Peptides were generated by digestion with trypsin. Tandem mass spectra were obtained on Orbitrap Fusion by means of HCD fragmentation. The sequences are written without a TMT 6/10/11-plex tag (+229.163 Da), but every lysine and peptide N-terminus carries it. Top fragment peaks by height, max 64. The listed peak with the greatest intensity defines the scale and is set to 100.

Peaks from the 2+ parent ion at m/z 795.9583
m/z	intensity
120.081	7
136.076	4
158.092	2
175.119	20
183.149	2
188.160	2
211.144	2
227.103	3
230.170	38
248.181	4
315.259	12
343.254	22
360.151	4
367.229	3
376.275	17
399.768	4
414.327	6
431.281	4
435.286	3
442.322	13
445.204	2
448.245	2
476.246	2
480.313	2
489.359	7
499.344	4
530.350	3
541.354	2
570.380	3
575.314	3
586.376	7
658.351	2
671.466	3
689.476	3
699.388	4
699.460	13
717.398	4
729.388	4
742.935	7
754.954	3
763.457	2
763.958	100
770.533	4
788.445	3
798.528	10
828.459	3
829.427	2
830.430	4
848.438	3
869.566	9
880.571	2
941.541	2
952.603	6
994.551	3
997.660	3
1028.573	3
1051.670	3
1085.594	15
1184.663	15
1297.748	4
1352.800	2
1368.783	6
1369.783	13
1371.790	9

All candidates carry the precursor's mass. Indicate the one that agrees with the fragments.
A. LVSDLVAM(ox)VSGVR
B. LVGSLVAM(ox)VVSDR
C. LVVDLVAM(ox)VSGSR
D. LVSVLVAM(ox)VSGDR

Candidate B: LVGSLVAM(ox)VVSDR.

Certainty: firm
Fragment ions:
ion	m/z
y(1)-17	158.092
y(1)	175.119
whole tag	230.170
a(1)	315.259
b(1)	343.254
y(3)-17	360.151
a(2)	414.327
b(2)	442.322
y(4)	476.246
b(3)	499.344
y(5)	575.314
b(4)	586.376
y(6)-64	658.351
a(5)	671.466
b(5)	699.460
y(7)-64	729.388
parent-64(2+)	763.958
a(6)	770.533
b(6)	798.528
y(8)-64	828.459
b(7)	869.566
y(9)-64	941.541
b(8)-64	952.603
y(10)-64	1028.573
b(9)-64	1051.670
y(11)-64	1085.594
y(12)-64	1184.663
b(12)-64	1352.800